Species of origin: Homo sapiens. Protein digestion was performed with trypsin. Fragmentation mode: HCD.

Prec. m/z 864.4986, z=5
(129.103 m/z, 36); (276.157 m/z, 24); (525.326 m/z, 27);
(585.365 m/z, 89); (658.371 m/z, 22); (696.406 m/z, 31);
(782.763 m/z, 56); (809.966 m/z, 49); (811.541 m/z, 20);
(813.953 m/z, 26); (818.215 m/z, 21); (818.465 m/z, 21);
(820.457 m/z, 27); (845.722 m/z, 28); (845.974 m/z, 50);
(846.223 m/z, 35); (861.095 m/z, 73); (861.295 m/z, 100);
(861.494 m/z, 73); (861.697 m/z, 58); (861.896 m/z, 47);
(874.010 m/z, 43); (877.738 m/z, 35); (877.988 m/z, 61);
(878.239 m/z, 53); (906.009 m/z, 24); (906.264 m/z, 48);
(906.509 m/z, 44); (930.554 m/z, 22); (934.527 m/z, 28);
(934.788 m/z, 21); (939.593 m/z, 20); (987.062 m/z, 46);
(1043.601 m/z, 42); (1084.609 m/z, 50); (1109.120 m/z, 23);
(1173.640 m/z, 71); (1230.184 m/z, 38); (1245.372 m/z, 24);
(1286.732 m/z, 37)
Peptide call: YKIENIRRKHNYLPFIMELLKTLAEHQQLIPLVEK
Conf.: probable
Elemental formula: C200H325N53O51S | Monoisotopic mass: 4317.4188 Da | Bond coverage: 13 of 34
Fragment matches:
ion	m/z
y2	276.16
y5	585.37
y7	811.54
y8	939.59
y14^2	809.97
y15^2	874.01
y16^2	930.55
b15^2	987.06
b15^3	658.37
b16^2	1043.60
b17^2	1109.12
b18^2	1173.64
b18^3	782.76
b19^2	1230.18
b19^3	820.46
b20^2	1286.73
b22^3	934.53
b26^3	1084.61
b30^3	1245.37
y1-H2O	129.10
y9-H2O^2	525.33
parent-NH3^5	861.10
parent-NH3^5 isotope	861.30
parent-NH3^5 2nd isotope	861.49
parent-NH3^5 3rd isotope	861.70